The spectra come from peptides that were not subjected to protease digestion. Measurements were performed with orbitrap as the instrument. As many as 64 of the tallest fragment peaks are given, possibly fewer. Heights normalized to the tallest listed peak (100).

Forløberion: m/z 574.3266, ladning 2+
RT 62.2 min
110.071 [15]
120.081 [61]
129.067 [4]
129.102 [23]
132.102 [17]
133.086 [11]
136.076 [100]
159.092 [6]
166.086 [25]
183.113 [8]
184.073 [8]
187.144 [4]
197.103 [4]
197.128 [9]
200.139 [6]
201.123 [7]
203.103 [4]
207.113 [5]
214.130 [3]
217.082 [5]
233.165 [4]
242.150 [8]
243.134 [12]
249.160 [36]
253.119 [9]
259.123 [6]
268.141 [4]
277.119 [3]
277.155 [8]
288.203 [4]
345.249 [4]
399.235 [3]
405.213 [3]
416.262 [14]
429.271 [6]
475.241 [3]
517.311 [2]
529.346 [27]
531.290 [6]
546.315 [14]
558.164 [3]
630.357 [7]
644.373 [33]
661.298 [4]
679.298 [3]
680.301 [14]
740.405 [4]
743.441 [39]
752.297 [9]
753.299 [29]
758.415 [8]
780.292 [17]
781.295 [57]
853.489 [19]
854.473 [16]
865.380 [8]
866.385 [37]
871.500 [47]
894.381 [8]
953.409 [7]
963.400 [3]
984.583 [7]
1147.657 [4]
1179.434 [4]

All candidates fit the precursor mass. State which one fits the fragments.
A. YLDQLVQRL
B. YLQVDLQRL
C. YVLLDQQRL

B (YLQVDLQRL).

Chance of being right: 0.99
Assigned peaks: y1 132.102, y2 288.203, y3 416.262, y4 529.346, y5 644.373, y6 743.441, y7 871.500, y8 984.583, b2 277.155, b3 405.213, y3-NH3 399.235, y7-H2O 853.489, y7-NH3 854.473, a2 249.160, internal-LQ 242.150, imm Y 136.076